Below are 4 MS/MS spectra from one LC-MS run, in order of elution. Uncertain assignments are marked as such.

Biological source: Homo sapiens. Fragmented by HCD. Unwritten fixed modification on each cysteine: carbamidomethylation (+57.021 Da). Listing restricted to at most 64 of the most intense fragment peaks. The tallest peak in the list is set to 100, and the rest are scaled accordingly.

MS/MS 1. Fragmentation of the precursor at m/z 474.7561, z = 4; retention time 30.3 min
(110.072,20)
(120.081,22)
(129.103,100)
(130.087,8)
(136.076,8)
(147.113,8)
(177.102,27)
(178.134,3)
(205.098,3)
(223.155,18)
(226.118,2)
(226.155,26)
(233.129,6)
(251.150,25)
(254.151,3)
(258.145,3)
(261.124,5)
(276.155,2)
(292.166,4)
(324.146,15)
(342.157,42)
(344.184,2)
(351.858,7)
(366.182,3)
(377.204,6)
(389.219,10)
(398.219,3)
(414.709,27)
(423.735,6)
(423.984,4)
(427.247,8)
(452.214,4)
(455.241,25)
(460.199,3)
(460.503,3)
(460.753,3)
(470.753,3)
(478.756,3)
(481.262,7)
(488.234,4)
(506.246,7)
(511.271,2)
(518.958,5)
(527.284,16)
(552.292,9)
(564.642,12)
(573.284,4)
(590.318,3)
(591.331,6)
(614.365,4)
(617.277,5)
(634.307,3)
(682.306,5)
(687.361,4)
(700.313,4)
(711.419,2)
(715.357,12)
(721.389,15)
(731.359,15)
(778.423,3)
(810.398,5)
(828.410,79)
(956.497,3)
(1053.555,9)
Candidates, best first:
* GFHLPYKPKPPQETEK	very high
Fragment assignments:
(110.072,20) imm(H)
(120.081,22) imm(F)
(129.103,100) y1-H2O
(130.087,8) y1-NH3
(136.076,8) imm(Y)
(147.113,8) y1
(177.102,27) a2
(178.134,3) unknown
(205.098,3) b2
(223.155,18) internal HL-CO
(226.118,2) internal PQ
(226.155,26) internal KP
(233.129,6) internal PY-CO
(251.150,25) internal HL
(254.151,3) unknown
(258.145,3) y2-H2O
(261.124,5) internal PY
(276.155,2) y2
(292.166,4) internal YK
(324.146,15) b3-H2O
(342.157,42) b3
(344.184,2) unknown
(351.858,7) y9(3+)
(366.182,3) y6(2+)
(377.204,6) y3
(389.219,10) b10(3+)
(398.219,3) internal FHL
(414.709,27) y7(2+)
(423.735,6) y14(4+)
(423.984,4) y14(4+) M+1
(427.247,8) a4
(452.214,4) internal PPQE
(455.241,25) b4
(460.199,3) unknown
(460.503,3) y15(4+)
(460.753,3) y15(4+) M+1
(470.753,3) b8(2+)
(478.756,3) y8(2+)
(481.262,7) y12(3+)
(488.234,4) y4-H2O
(506.246,7) y4
(511.271,2) internal HLPY
(518.958,5) y13(3+)
(527.284,16) y9(2+)
(552.292,9) b5
(564.642,12) y14(3+)
(573.284,4) unknown
(590.318,3) unknown
(591.331,6) y10(2+)
(614.365,4) internal PYKPK
(617.277,5) y5-NH3
(634.307,3) y5
(682.306,5) internal PPQETE
(687.361,4) a6
(700.313,4) unknown
(711.419,2) internal PYKPKP
(715.357,12) b6
(721.389,15) y12(2+)
(731.359,15) y6
(778.423,3) unknown
(810.398,5) y7-H2O
(828.410,79) y7
(956.497,3) y8
(1053.555,9) y9

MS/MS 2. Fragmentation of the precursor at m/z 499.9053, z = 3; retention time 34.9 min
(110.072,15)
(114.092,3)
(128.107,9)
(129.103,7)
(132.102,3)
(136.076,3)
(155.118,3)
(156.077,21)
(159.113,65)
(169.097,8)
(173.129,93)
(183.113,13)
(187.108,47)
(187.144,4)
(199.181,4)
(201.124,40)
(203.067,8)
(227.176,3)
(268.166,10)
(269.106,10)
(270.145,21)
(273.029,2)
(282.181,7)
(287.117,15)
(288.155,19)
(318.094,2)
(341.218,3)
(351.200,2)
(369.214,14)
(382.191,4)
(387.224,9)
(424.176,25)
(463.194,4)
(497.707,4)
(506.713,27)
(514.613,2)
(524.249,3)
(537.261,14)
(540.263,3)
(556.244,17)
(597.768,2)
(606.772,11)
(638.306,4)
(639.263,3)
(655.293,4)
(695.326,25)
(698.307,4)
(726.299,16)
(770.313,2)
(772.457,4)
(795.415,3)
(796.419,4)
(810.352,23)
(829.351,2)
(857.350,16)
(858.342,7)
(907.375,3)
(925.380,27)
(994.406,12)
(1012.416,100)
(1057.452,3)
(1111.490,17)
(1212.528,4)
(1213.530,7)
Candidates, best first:
* VSVTVSDDGTLHMH	very high
Fragment assignments:
(110.072,15) imm(H)
(114.092,3) unknown
(128.107,9) unknown
(129.103,7) unknown
(132.102,3) unknown
(136.076,3) unknown
(155.118,3) unknown
(156.077,21) y1
(159.113,65) a2
(169.097,8) b2-H2O
(173.129,93) internal VT-CO
(183.113,13) internal VT-H2O
(187.108,47) b2
(187.144,4) unknown
(199.181,4) unknown
(201.124,40) internal VT
(203.067,8) internal SD
(227.176,3) unknown
(268.166,10) b3-H2O
(269.106,10) y2-H2O
(270.145,21) internal SVT-H2O
(273.029,2) unknown
(282.181,7) unknown
(287.117,15) y2
(288.155,19) internal SVT
(318.094,2) internal SDD
(341.218,3) unknown
(351.200,2) unknown
(369.214,14) b4-H2O
(382.191,4) internal LHM
(387.224,9) b4
(424.176,25) y3
(463.194,4) y8(2+)
(497.707,4) y9-H2O(2+)
(506.713,27) y9(2+)
(514.613,2) unknown
(524.249,3) unknown
(537.261,14) y4
(540.263,3) unknown
(556.244,17) y10(2+)
(597.768,2) y11-H2O(2+)
(606.772,11) y11(2+)
(638.306,4) y5
(639.263,3) unknown
(655.293,4) unknown
(695.326,25) y6
(698.307,4) unknown
(726.299,16) unknown
(770.313,2) unknown
(772.457,4) unknown
(795.415,3) unknown
(796.419,4) unknown
(810.352,23) y7
(829.351,2) unknown
(857.350,16) unknown
(858.342,7) unknown
(907.375,3) y8-H2O
(925.380,27) y8
(994.406,12) y9-H2O
(1012.416,100) y9
(1057.452,3) unknown
(1111.490,17) y10
(1212.528,4) y11
(1213.530,7) unknown

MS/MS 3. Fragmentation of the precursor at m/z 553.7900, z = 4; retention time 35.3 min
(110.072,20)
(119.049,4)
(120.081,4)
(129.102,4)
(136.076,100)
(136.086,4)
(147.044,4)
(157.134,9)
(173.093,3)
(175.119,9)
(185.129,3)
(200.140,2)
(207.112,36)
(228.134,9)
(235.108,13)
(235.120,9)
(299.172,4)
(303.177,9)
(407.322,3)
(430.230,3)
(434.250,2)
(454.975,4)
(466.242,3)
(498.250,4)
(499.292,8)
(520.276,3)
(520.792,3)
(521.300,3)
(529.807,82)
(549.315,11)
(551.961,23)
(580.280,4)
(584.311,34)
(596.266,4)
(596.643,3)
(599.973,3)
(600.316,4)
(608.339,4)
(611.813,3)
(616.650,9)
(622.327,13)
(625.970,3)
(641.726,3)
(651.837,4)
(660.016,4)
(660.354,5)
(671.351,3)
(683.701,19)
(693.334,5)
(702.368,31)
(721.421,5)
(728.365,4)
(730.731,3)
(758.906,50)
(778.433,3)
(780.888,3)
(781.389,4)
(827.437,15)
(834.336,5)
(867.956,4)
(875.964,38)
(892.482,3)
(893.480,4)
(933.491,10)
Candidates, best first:
* YAINPHLTEDQ(deam)RFPQLRL	low
* YAINPHLTEDQRFPQ(deam)LRL	low
The site of the modification is ambiguous.
Fragment assignments (best match):
(110.072,20) imm(H)
(119.049,4) unknown
(120.081,4) imm(F)
(129.102,4) unknown
(136.076,100) imm(Y)
(136.086,4) unknown
(147.044,4) unknown
(157.134,9) internal AI-CO
(173.093,3) unknown
(175.119,9) unknown
(185.129,3) internal AI
(200.140,2) internal IN-CO
(207.112,36) a2
(228.134,9) internal IN
(235.108,13) b2
(235.120,9) internal PH
(299.172,4) internal AIN
(303.177,9) unknown
(407.322,3) unknown
(430.230,3) unknown
(434.250,2) unknown
(454.975,4) unknown
(466.242,3) unknown
(498.250,4) unknown
(499.292,8) unknown
(520.276,3) unknown
(520.792,3) unknown
(521.300,3) y8-NH3(2+)
(529.807,82) y8(2+)
(549.315,11) unknown
(551.961,23) y13(3+)
(580.280,4) unknown
(584.311,34) y14(3+)
(596.266,4) unknown
(596.643,3) unknown
(599.973,3) unknown
(600.316,4) unknown
(608.339,4) unknown
(611.813,3) unknown
(616.650,9) unknown
(622.327,13) y15(3+)
(625.970,3) unknown
(641.726,3) unknown
(651.837,4) y10(2+)
(660.016,4) y16(3+)
(660.354,5) y16(3+) M+1
(671.351,3) unknown
(683.701,19) y17(3+)
(693.334,5) unknown
(702.368,31) y11(2+)
(721.421,5) unknown
(728.365,4) unknown
(730.731,3) unknown
(758.906,50) y12(2+)
(778.433,3) unknown
(780.888,3) unknown
(781.389,4) unknown
(827.437,15) y13(2+)
(834.336,5) unknown
(867.956,4) unknown
(875.964,38) y14(2+)
(892.482,3) unknown
(893.480,4) unknown
(933.491,10) unknown

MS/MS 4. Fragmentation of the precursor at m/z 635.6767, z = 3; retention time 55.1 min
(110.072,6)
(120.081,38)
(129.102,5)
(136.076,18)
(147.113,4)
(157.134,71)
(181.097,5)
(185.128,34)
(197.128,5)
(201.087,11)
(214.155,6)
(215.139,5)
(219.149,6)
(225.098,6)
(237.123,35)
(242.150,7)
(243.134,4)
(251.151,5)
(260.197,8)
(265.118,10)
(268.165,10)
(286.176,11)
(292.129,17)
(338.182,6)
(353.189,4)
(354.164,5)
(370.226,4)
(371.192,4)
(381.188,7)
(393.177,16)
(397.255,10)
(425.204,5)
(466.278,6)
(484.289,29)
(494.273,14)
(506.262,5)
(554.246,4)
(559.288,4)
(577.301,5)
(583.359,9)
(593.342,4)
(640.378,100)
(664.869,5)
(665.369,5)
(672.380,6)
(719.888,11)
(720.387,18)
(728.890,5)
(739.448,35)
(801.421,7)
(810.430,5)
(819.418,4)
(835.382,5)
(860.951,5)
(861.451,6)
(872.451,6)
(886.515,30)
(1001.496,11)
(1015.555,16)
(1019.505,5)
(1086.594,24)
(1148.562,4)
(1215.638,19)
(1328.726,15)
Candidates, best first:
* ALTYQLEAEFVGVSHLK	very high
Fragment assignments:
(110.072,6) imm(H)
(120.081,38) imm(F)
(129.102,5) y1-H2O
(136.076,18) imm(Y)
(147.113,4) y1
(157.134,71) a2
(181.097,5) unknown
(185.128,34) b2
(197.128,5) internal LT-H2O
(201.087,11) internal EA
(214.155,6) internal QL-CO
(215.139,5) internal LT
(219.149,6) unknown
(225.098,6) internal SH
(237.123,35) internal TY-CO
(242.150,7) internal QL
(243.134,4) internal LE
(251.151,5) internal HL
(260.197,8) y2
(265.118,10) internal TY
(268.165,10) b3-H2O
(286.176,11) b3
(292.129,17) internal YQ
(338.182,6) internal SHL
(353.189,4) unknown
(354.164,5) unknown
(370.226,4) y7(2+)
(371.192,4) internal QLE
(381.188,7) internal GVSH
(393.177,16) internal TYQ
(397.255,10) y3
(425.204,5) unknown
(466.278,6) y4-H2O
(484.289,29) y4
(494.273,14) unknown
(506.262,5) internal LTYQ
(554.246,4) unknown
(559.288,4) b5-H2O
(577.301,5) b5
(583.359,9) y5
(593.342,4) unknown
(640.378,100) y6
(664.869,5) y12(2+)
(665.369,5) y12(2+) M+1
(672.380,6) b6-H2O
(719.888,11) y13-H2O(2+)
(720.387,18) y13-NH3(2+)
(728.890,5) y13(2+)
(739.448,35) y7
(801.421,7) b7-H2O
(810.430,5) y14(2+)
(819.418,4) b7
(835.382,5) unknown
(860.951,5) y15(2+)
(861.451,6) y15(2+) M+1
(872.451,6) b8-H2O
(886.515,30) y8
(1001.496,11) b9-H2O
(1015.555,16) y9
(1019.505,5) b9
(1086.594,24) y10
(1148.562,4) b10-H2O
(1215.638,19) y11
(1328.726,15) y12